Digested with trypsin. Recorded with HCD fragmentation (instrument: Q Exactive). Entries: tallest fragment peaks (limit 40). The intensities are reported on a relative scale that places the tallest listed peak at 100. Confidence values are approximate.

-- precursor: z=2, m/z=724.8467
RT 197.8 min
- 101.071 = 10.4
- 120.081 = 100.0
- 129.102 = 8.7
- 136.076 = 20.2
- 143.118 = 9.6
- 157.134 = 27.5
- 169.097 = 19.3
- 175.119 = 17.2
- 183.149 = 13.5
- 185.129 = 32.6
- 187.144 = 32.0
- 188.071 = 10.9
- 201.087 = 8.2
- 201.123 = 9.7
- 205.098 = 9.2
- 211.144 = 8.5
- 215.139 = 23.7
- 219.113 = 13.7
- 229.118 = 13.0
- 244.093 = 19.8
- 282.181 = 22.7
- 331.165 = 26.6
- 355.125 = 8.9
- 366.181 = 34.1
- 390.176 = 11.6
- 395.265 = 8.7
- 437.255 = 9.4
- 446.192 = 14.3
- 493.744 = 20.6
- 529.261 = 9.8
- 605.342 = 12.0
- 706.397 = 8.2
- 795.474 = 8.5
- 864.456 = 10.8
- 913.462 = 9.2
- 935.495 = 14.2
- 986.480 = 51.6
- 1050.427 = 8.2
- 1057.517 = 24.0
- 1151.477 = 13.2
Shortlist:
- ALLTMDVWEHAY [probable]
Mods: none
Monoisotopic mass: 1447.6806 Da
Explained intensity: 15%
Cleavages seen: 4 of 11
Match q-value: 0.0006
Cleavage: one end was not made by the enzyme
Fragment annotation: immonium Y 136.076, a2 157.134, b2 185.129, y3 390.176, y8 1050.427, y9 1151.477